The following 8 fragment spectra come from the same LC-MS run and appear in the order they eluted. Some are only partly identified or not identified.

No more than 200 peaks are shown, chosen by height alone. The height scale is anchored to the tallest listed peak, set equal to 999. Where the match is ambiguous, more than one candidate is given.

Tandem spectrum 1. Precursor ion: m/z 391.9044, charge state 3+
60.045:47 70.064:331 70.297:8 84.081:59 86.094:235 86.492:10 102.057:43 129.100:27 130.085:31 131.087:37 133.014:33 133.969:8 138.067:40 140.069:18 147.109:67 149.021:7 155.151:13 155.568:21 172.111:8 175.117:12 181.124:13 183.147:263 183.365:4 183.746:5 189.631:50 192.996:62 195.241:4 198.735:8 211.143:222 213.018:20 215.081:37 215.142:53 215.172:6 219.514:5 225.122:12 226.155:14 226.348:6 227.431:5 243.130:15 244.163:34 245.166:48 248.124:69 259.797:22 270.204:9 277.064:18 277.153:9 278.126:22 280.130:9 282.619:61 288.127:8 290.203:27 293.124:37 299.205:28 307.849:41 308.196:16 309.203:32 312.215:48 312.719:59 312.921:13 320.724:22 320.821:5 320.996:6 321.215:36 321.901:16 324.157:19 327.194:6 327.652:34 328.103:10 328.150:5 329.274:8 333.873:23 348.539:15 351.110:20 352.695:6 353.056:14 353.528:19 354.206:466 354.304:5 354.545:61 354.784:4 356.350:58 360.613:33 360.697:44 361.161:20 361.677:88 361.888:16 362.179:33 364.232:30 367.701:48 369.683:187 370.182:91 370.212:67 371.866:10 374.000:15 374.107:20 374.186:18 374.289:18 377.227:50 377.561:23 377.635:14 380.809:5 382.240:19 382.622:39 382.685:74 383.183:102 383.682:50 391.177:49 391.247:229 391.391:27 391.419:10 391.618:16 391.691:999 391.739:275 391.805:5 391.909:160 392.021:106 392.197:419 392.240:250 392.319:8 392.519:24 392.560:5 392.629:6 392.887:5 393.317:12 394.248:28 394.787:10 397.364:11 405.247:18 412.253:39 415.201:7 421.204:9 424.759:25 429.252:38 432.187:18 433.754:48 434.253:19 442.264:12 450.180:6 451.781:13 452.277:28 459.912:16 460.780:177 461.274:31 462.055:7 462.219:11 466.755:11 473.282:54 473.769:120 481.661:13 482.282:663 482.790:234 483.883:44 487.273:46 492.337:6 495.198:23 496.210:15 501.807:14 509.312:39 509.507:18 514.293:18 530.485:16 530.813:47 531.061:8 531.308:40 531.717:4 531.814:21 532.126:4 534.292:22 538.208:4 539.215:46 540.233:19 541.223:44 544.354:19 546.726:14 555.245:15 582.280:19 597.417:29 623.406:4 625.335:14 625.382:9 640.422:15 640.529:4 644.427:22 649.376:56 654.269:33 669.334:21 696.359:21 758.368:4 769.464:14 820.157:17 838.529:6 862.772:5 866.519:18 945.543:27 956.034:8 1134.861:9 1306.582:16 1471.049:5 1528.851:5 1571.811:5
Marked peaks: 147.109 y_1, 244.163 y_2, 640.422 y_5, 769.464 y_6, 866.519 y_7, 433.754 y_7++, 482.282 y_8++, 530.813 y_9++, 354.206 y_9+++, 211.143 b_2, 308.196 b_3, 405.247 b_4, 534.292 b_5, 514.293 b_9++, 129.100 y_1-H2O, 130.085 y_1-NH3, 226.155 y_2-H2O, 424.759 y_7-H2O++, 945.543 y_8-H2O, 473.282 y_8-H2O++, 473.769 y_8-NH3++, 183.147 a_2, 421.204 internal-PPPE, 70.064 imm P, 84.081 imm K-NH3, 86.094 imm L/I, 434.253 y_7++ 13C
Possible peptides:
- LPPPEPKK(carb)PK | 0.45
- LPPPEPK(carb)KPK | 0.40
- anything else | 0.15
Too few site-determining ions to place the modification firmly.
Observed mass: 1172.691 Da

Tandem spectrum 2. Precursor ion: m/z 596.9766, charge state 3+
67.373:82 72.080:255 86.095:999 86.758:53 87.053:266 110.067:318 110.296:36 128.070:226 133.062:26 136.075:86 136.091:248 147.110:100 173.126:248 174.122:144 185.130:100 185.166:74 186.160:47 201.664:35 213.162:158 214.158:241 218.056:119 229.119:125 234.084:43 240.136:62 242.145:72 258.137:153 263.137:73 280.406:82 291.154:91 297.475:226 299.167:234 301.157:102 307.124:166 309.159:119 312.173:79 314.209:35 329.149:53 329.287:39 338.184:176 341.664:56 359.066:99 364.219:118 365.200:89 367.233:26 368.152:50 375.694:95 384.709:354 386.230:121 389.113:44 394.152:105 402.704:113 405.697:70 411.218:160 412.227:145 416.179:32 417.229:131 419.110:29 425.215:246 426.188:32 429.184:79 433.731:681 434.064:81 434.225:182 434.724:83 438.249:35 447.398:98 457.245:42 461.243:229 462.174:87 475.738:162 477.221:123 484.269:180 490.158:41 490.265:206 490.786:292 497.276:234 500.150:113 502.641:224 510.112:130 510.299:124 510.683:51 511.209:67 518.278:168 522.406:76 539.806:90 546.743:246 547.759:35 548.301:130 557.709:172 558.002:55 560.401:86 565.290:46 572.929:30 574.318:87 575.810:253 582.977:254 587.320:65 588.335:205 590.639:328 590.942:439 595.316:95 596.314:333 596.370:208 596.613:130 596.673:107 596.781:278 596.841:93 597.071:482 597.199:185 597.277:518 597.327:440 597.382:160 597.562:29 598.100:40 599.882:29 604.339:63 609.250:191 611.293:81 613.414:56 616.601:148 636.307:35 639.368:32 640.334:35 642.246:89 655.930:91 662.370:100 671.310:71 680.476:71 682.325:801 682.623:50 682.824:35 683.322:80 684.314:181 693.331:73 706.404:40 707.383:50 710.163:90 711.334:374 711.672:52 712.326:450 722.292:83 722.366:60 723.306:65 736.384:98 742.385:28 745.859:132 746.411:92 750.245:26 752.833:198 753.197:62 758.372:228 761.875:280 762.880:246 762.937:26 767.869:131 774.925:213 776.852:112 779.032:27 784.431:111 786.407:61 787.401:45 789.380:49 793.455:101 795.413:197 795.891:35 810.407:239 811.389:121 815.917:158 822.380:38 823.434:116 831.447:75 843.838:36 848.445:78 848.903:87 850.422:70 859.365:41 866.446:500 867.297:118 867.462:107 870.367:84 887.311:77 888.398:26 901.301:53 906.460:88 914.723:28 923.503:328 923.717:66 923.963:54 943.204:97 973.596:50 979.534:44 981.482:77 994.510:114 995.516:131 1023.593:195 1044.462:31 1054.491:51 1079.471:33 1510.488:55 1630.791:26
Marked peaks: -
Possible peptides: no peptide assigned
Observed mass: 1787.908 Da

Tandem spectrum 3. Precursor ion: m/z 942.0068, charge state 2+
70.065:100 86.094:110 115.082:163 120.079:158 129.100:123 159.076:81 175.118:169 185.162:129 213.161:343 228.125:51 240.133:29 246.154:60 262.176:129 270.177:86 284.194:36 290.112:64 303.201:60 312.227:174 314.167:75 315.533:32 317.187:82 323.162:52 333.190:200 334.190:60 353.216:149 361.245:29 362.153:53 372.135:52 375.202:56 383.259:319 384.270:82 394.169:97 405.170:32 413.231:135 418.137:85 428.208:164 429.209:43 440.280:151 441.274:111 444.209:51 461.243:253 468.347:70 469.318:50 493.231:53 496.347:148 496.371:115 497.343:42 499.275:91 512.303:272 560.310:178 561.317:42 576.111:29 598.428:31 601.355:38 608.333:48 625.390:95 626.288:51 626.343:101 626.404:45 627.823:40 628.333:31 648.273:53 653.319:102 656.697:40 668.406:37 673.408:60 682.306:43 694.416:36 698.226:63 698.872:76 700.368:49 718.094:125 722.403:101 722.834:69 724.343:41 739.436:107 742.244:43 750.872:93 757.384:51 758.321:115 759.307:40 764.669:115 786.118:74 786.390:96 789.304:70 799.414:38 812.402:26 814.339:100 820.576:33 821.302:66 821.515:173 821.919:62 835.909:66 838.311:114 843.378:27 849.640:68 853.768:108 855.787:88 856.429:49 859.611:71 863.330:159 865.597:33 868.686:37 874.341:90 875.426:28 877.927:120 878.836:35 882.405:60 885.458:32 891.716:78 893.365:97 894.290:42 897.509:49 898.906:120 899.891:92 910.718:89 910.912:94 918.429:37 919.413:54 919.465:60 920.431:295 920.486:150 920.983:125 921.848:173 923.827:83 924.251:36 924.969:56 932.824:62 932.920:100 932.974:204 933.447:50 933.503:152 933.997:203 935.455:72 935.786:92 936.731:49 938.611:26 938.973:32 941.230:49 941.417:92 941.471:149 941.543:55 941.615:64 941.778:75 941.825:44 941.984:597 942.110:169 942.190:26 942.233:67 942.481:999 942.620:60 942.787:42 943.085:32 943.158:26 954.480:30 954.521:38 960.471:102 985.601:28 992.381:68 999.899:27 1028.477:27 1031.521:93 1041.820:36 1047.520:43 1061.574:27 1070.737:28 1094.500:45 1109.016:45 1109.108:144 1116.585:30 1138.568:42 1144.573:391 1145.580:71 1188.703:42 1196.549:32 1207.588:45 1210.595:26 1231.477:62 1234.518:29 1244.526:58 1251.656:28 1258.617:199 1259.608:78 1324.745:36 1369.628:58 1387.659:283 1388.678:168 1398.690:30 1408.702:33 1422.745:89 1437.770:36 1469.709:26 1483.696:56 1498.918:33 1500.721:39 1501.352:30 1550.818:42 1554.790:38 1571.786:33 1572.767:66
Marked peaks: 175.118 y_1, 246.154 y_2, 333.190 y_3, 461.243 y_4, 560.310 y_5, 673.408 y_6, 919.465 y_8, 1047.520 y_9, 1144.573 y_10, 1258.617 y_11, 1387.659 y_12, 1500.721 y_13, 750.872 y_13++, 1571.786 y_14, 786.390 y_14++, 213.161 b_2, 312.227 b_3, 383.259 b_4, 496.347 b_5, 625.390 b_6, 739.436 b_7, 1210.595 b_11, 1422.745 b_13, 1550.818 b_14, 1369.628 y_12-H2O, 1483.696 y_13-NH3, 722.403 b_7-NH3, 1061.574 b_10-H2O, 185.162 a_2, 933.503 parent-NH3++, 284.194 internal-IVA, 314.167 internal-AIE, 70.065 imm P, 86.094 imm L/I, 561.317 y_5 13C, 933.997 parent-NH3++ 13C, 1145.580 y_10 13C
Possible peptides:
- VIVAIENPQDMIVQSAR | 0.99
Molecular formula: C81H139N23O26S
Intensity explained: 26%
Cleavages seen: 14 of 16
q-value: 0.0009
Observed mass: 1881.999 Da
Stretches of unproven order: V1-I2, D10-M11

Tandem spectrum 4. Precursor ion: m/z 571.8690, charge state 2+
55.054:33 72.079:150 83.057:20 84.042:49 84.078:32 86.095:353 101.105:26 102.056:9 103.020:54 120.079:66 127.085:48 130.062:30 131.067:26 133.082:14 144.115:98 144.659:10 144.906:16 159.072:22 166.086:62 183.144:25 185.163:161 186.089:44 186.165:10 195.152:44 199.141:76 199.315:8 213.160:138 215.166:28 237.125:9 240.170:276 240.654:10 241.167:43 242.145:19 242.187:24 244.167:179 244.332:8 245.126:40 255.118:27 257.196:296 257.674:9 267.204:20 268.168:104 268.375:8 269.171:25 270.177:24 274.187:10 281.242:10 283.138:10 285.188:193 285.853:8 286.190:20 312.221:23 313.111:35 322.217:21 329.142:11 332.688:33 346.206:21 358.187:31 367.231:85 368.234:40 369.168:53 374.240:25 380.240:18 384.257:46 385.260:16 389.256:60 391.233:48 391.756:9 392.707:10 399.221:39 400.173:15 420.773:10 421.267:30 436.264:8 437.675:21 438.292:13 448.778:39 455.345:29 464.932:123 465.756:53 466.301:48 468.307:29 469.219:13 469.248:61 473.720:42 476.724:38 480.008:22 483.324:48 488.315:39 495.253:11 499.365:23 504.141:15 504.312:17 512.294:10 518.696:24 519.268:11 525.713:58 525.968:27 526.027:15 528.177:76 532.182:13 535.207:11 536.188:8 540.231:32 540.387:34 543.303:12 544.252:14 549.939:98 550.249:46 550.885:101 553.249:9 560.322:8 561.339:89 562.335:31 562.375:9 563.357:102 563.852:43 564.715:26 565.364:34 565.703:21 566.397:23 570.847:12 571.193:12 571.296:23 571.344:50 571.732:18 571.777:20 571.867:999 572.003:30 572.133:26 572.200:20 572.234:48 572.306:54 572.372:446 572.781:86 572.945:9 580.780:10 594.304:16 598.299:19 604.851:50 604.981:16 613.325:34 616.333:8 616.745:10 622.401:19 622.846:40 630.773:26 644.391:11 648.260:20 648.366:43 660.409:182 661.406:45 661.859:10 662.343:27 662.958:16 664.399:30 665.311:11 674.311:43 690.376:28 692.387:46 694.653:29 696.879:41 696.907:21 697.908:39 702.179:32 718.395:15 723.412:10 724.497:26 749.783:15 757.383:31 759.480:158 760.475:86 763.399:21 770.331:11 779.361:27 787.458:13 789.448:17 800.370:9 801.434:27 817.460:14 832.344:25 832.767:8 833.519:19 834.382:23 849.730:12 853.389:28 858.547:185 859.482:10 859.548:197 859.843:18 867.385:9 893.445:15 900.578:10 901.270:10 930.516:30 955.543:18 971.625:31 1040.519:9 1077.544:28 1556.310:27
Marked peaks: 244.167 y_2, 391.233 y_3, 504.312 y_4, 561.339 y_5, 660.409 y_6, 759.480 y_7, 380.240 y_7++, 858.547 y_8, 971.625 y_9, 285.188 b_2, 384.257 b_3, 483.324 b_4, 421.267 y_8-NH3++, 268.168 b_2-NH3, 367.231 b_3-NH3, 466.301 b_4-NH3, 565.364 b_5-NH3, 622.401 b_6-NH3, 144.115 a_1, 257.196 a_2, 563.357 parent-NH3++, 571.867 parent++, 185.163 internal-IV-CO, 213.160 internal-IV, 245.126 internal-FP, 72.079 imm V, 86.095 imm L/I, 120.079 imm F, 186.165 internal-IV-CO 13C, 269.171 b_2-NH3 13C, 286.190 b_2 13C, 368.234 b_3-NH3 13C, 385.260 b_3 13C, 661.406 y_6 13C, 859.548 y_8 13C
Possible peptides:
- K(carb)IVVVGIFPK | 0.90
Molecular formula: C56H95N13O12
Intensity explained: 46%
Cleavages seen: 8 of 9
Observed mass: 1141.723 Da
Stretches of unproven order: P9-K10

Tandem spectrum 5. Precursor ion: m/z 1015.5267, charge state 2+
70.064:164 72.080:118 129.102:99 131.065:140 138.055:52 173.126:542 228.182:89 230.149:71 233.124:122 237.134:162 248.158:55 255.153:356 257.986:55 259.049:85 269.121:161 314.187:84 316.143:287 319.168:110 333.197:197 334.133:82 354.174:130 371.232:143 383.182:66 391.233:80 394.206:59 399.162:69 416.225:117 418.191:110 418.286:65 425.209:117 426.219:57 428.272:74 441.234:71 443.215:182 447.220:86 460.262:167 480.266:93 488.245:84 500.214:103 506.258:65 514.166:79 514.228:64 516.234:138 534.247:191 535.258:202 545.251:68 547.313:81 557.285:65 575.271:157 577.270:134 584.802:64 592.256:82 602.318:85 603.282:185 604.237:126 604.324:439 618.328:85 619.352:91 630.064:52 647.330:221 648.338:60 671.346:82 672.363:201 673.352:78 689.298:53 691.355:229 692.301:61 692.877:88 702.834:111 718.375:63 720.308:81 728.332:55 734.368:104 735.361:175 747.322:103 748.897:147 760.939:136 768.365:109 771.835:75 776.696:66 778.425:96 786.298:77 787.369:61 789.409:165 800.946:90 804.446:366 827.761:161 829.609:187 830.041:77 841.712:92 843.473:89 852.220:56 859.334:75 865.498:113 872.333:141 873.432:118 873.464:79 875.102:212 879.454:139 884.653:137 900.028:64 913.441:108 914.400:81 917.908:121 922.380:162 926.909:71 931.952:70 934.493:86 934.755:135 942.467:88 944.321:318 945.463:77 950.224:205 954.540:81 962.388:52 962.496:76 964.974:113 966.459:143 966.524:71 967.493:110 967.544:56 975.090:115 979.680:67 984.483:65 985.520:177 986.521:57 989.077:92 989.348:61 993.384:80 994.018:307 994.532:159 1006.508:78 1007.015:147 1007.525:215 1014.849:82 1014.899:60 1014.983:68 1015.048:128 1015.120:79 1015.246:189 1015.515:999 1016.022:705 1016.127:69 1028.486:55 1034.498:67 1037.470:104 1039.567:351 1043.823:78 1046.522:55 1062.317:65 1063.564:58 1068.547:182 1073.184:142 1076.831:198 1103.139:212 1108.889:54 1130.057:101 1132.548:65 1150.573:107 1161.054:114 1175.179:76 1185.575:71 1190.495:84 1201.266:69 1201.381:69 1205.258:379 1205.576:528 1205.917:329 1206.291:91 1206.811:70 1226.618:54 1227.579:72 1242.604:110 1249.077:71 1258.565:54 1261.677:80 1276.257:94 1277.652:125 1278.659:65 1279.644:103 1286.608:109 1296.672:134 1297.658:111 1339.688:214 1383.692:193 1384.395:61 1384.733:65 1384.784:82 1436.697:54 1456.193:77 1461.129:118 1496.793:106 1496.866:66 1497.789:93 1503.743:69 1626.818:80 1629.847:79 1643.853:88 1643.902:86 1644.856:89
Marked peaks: 248.158 y_2, 547.313 y_5, 604.324 y_6, 691.355 y_7, 804.446 y_8, 967.493 y_9, 1068.547 y_10, 1296.672 y_12, 1383.692 y_13, 1496.793 y_14, 748.897 y_14++, 1643.853 y_15, 316.143 b_3, 534.247 b_5, 647.330 b_6, 734.368 b_7, 962.496 b_9, 1226.618 b_11, 1339.688 b_12, 942.467 b_18++, 129.102 y_1-H2O, 230.149 y_2-H2O, 673.352 y_7-H2O, 1279.644 y_12-NH3, 1626.818 y_15-NH3, 516.234 b_5-H2O, 945.463 b_9-NH3, 1046.522 b_10-NH3, 173.126 a_2, 506.258 a_5, 934.493 a_9, 1006.508 parent-H2O++, 1007.015 parent-NH3++, 1015.515 parent++, 447.220 internal-LDAF, 648.338 b_6 13C, 1007.525 parent-NH3++ 13C, 1016.022 parent++ 13C, 1497.789 y_14 13C, 1644.856 y_15 13C
Possible peptides:
- SLDAFLSGK(carb)TYISGDALTK | 0.90
Molecular formula: C90H144N22O31
Intensity explained: 29%
Cleavages seen: 13 of 18
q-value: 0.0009
Observed mass: 2029.039 Da
Stretches of unproven order: S1-D3, G8-K9, D15-L17

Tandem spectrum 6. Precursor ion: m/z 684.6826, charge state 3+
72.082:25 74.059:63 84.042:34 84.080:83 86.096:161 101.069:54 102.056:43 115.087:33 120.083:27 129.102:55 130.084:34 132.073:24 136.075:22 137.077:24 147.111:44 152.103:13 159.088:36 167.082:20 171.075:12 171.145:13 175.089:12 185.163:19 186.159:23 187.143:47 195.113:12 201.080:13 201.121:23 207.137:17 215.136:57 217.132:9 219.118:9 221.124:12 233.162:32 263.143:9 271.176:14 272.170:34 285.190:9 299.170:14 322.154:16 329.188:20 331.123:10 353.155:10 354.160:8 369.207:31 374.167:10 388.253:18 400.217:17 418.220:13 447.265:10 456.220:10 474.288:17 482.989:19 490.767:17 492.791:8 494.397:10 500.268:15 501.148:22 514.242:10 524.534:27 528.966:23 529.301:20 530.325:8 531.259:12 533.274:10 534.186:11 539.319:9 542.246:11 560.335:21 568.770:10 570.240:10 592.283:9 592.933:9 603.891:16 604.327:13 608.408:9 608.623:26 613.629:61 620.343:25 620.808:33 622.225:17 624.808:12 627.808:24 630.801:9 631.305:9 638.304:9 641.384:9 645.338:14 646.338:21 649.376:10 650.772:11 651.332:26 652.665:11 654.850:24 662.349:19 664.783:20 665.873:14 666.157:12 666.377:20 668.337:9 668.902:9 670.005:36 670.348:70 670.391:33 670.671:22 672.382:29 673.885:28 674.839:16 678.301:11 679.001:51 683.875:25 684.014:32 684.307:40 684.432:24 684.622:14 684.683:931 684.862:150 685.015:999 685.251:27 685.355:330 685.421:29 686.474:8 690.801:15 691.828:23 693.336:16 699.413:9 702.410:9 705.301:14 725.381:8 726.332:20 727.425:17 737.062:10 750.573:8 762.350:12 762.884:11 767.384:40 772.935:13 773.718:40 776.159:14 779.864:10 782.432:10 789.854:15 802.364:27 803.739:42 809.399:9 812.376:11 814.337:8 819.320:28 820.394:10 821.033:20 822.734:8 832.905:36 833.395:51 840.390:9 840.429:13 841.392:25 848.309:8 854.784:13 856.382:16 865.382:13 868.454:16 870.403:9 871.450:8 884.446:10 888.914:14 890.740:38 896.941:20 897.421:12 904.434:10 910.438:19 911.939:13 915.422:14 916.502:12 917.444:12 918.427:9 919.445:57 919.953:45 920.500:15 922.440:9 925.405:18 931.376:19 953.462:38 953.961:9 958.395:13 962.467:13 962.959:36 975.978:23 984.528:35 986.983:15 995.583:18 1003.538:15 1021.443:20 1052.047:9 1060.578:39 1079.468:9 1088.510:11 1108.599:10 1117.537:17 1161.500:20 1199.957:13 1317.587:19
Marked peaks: -
Possible peptides: unassigned
Observed mass: 2051.026 Da

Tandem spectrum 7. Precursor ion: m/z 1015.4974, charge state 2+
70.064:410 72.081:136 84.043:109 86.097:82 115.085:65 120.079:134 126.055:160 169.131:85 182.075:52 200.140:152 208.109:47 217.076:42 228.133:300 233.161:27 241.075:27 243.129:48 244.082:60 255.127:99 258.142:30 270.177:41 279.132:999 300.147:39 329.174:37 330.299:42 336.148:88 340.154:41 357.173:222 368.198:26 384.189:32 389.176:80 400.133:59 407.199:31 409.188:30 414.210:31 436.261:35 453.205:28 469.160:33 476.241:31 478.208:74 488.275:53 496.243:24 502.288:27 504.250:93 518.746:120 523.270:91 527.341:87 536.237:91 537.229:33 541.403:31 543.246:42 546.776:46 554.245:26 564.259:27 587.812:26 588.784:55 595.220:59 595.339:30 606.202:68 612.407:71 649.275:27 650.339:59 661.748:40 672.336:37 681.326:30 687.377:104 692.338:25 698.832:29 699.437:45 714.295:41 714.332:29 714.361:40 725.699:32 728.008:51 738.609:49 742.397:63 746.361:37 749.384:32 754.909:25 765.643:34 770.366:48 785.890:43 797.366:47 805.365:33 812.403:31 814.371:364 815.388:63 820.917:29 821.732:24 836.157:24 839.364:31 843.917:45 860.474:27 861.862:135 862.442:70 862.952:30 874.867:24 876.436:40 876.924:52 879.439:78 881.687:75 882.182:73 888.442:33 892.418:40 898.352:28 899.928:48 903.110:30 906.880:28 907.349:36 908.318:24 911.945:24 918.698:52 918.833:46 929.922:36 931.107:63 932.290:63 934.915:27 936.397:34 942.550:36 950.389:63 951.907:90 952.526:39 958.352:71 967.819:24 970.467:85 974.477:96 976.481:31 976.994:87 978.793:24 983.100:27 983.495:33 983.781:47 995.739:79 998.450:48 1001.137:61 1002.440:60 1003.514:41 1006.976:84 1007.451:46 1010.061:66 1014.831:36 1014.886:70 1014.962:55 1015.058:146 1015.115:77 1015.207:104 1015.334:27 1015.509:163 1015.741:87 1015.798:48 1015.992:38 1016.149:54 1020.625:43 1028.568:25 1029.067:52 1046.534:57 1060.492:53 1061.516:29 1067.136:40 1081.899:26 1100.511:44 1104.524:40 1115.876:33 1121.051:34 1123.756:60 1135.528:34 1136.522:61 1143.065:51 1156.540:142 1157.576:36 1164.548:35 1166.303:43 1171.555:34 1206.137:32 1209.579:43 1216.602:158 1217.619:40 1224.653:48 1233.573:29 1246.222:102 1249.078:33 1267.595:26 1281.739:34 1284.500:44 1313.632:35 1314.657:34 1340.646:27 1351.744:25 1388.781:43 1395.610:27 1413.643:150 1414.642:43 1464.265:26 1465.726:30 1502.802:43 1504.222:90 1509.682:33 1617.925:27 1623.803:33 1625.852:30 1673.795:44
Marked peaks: 279.132 y_2, 554.245 y_4, 814.371 y_6, 970.467 y_7, 1156.540 y_8, 1413.643 y_10, 1673.795 y_12, 228.133 b_2, 357.173 b_3, 504.250 b_4, 746.361 b_6, 1060.492 b_8, 1216.602 b_9, 1313.632 b_10, 1623.803 b_12, 812.403 b_12++, 876.436 b_13++, 389.176 y_3-H2O, 537.229 y_4-NH3, 1267.595 y_9-NH3, 1395.610 y_10-H2O, 1509.682 y_11-NH3, 340.154 b_3-NH3, 200.140 a_2, 329.174 a_3, 1006.976 parent-NH3++, 70.064 imm P, 84.043 imm E-H2O, 86.097 imm L/I, 120.079 imm F, 1414.642 y_10 13C
Possible peptides:
- NLEFLEQWRPYFQPY | 0.99
Molecular formula: C99H132N22O25
Intensity explained: 33%
Cleavages seen: 12 of 14
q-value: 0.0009
Observed mass: 2028.980 Da
Stretches of unproven order: N1-L2, P14-Y15

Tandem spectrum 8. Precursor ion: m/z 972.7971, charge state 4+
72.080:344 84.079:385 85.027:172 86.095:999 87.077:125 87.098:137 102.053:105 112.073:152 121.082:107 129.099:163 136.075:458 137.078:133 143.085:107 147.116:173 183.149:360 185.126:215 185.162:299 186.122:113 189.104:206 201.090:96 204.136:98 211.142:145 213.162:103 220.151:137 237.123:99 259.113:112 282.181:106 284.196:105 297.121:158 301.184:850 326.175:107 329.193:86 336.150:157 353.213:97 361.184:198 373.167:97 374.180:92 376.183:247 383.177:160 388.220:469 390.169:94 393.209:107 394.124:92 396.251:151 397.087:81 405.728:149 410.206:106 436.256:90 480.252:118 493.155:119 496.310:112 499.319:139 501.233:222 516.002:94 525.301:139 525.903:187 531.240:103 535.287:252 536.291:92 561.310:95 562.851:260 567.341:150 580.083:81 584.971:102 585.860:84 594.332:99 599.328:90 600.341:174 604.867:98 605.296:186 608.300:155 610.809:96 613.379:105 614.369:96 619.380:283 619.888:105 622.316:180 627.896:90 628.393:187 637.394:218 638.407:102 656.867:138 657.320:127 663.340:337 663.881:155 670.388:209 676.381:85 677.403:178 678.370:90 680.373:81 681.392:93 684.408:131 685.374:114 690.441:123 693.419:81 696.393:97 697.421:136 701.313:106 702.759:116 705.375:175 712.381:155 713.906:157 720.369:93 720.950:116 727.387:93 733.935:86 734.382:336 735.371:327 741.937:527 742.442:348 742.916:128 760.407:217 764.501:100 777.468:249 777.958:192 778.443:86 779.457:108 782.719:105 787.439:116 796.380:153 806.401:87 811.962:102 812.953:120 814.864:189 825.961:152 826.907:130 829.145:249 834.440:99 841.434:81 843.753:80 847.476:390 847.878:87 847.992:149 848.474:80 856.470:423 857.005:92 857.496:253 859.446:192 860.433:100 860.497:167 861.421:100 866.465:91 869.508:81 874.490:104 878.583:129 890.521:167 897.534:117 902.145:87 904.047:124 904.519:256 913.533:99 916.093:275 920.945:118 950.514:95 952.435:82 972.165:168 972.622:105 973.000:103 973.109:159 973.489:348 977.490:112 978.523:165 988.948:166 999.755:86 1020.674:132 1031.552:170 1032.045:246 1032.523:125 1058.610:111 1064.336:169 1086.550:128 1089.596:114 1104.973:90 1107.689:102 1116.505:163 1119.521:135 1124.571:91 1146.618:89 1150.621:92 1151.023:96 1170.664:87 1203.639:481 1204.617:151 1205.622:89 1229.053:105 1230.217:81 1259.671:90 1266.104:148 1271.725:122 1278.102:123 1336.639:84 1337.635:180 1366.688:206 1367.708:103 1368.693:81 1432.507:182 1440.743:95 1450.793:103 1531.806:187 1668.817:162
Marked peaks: -
Possible peptides: unassigned
Observed mass: 3887.159 Da

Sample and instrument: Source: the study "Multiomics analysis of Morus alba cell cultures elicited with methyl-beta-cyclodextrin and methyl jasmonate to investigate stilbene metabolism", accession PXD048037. The sample material stems from Morus alba. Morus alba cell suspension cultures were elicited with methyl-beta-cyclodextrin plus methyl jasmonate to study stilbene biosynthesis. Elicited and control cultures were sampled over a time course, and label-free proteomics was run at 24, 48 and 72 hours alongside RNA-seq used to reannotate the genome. enzyme=trypsin. Precursors were fragmented using CID; instrument: 6550 iFunnel Q-TOF LC/MS.